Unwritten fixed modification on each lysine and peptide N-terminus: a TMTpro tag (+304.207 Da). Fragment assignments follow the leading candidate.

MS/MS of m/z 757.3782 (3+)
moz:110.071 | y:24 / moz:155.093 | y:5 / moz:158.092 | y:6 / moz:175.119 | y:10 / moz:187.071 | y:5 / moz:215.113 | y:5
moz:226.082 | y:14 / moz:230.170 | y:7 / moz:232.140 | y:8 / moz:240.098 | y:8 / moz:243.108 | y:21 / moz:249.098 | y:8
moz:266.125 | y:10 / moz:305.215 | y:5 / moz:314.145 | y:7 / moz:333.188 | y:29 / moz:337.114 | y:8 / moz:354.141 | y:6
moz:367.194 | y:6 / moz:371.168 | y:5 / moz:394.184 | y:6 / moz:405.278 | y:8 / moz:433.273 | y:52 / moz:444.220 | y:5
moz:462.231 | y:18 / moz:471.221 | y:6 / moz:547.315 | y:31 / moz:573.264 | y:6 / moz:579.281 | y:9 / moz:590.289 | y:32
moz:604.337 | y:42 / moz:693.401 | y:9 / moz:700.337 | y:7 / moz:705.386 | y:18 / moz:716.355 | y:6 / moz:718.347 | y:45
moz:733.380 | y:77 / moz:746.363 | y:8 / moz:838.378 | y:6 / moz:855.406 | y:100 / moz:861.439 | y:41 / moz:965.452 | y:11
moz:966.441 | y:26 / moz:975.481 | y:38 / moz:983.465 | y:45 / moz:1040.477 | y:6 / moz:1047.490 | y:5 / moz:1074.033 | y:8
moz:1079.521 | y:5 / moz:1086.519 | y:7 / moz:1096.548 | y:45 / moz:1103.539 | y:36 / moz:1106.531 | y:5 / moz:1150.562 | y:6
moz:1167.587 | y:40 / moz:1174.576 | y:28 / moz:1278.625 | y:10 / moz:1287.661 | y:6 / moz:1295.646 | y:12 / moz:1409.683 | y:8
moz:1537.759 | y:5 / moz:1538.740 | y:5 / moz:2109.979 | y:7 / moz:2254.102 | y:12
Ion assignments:
ion	m/z
y1 +R	175.119
y2 +G	232.140
y3 +T	333.188
y4 +E	462.231
y5 +Q	590.289
y6 +Q	718.347
y7 +H	855.406
y8 +Q	983.465
y9 +L	1096.548
y10 +A	1167.587
y11 +Q	1295.646
y12 +N	1409.683
y13 +Q	1537.759
b1 +Q	433.273
b2 +N	547.315
b3 +G	604.337
b4 +E	733.380
b5 +Q	861.439
b6 +N	975.481
b7 +Q	1103.539
b8 +A	1174.576
b9 +L	1287.661
y1-NH3	158.092
y2-NH3	215.113
y4-H2O	444.220
y5-NH3	573.264
y6-H2O	700.337
y7-NH3	838.378
y8-H2O	965.452
y8-NH3	966.441
y9-NH3	1079.521
y10-NH3	1150.562
y11-NH3	1278.625
b4-NH3	716.355
b7-NH3	1086.519
a1	405.278
a4	705.386
int(GE)	187.071
int(QN)	243.108
int(QH)	266.125
int(NQA)	314.145
int(QNQ)	371.168
int(QHQ)	394.184
imm H	110.071
cleaved tag	305.215
Matches: {"QNGEQNQALQHQQETGR": "secure"}
Modified residues: only the fixed ones | Calculated monoisotopic mass: 2269.1120 Da | Error: +0.3 ppm | Cleavages seen: 16 of 16 | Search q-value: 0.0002 | Organism: Mus musculus | Measured neutral mass: 2269.113 Da

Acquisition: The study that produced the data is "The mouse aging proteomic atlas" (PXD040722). The sample derives from Mus musculus. Proteolytic enzyme: trypsin. MS instrument: Orbitrap Fusion Lumos.